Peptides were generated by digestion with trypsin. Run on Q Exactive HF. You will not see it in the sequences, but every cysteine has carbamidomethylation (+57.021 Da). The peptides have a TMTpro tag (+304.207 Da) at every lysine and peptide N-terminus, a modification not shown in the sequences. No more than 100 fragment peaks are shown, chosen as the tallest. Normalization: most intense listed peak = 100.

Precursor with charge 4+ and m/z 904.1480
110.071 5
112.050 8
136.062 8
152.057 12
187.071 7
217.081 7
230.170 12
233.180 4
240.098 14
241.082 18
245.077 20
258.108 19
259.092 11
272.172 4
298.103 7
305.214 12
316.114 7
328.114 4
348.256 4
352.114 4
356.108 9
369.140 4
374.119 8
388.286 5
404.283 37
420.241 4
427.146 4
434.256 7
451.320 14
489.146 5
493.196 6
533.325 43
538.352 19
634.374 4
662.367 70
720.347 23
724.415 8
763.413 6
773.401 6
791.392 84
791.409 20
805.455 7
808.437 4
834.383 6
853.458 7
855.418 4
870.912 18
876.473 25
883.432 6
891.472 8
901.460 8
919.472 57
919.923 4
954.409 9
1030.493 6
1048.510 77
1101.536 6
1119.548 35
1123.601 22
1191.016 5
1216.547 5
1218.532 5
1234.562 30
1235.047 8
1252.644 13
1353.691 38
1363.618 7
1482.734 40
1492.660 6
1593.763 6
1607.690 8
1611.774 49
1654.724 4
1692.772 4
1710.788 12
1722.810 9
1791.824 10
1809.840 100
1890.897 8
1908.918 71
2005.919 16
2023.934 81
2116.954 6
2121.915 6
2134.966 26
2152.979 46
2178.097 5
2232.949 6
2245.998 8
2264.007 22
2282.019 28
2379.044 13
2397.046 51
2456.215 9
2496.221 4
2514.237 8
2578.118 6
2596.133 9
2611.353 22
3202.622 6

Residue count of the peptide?
Residues: 25.

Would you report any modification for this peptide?
Yes. To be listed: phosphorylation on S13.

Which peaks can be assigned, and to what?
187.071 (int. AD); 217.081 (int. ES); 240.098 (int. EQ-H2O); 241.082 (int. EE-H2O); 245.077 (int. DE); 258.108 (int. EQ); 259.092 (int. EE); 298.103 (int. EAD-H2O); 305.214 (whole tag); 316.114 (int. EAD); 356.108 (int. DEE-H2O); 374.119 (int. DEE); 404.283 (b1); 451.320 (y1); 489.146 (int. DEED); 533.325 (b2); 538.352 (y2); 634.374 (a3); 662.367 (b3); 724.415 (y4); 763.413 (a4); 773.401 (b4-H2O); 791.409 (b4); 853.458 (y5); 870.912 (y12²⁺); 891.472 (a5); 901.460 (b5-H2O); 919.472 (b5); 954.409 (y13²⁺); 1030.493 (b6-H2O); 1048.510 (b6); 1101.536 (b7-H2O); 1119.548 (b7); 1123.601 (y7); 1252.644 (y8); 1353.691 (y9); 1363.618 (b9); 1482.734 (y10); 1492.660 (b10); 1593.763 (y11-H2O); 1607.690 (b11); 1611.774 (y11); 1722.810 (y12-H2O); 1809.840 (y13-H3PO4); 1908.918 (y14-H3PO4); 2023.934 (y15-H3PO4); 2121.915 (y15); 2152.979 (y16-H3PO4); 2232.949 (y16-H2O); 2282.019 (y17-H3PO4); 2397.046 (y18-H3PO4)

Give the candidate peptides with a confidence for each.
  VEEEQEADEEDVS[Phospho]EEETENREGESK [0.99]

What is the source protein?
Thioredoxin-related transmembrane protein 1 (Tmx1, A0A8I6A1Z5), residues 303 to 327.

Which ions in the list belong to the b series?
b1, b2, b3, b4, b5, b6, b7, b9, b10 and b11.

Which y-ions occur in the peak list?
y1, y2, y4, y5, y7, y8, y9, y10, y11, y12, y13 and y15.

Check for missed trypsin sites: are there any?
Yes, 1; the enzyme did not cut after R20.